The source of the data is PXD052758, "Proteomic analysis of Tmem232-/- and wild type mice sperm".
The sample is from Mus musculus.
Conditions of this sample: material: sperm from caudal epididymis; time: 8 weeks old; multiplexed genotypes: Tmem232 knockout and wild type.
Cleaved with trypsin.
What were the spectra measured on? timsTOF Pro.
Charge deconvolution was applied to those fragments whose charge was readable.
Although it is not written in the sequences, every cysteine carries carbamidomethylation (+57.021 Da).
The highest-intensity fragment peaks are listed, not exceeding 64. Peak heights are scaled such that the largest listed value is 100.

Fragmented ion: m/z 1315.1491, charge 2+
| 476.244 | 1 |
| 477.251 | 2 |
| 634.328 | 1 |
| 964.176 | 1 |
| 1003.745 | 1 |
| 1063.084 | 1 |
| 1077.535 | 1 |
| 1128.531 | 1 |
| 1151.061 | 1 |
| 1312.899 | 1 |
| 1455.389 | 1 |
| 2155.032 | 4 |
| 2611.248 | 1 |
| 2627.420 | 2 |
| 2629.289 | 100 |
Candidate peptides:
* GTGLFPSNFVTTDLSTEVETATVDK [tentative]
Interpreted peaks:
476.244,b5
1077.535,y20(2+)
1151.061,y21(2+)
2629.289,prec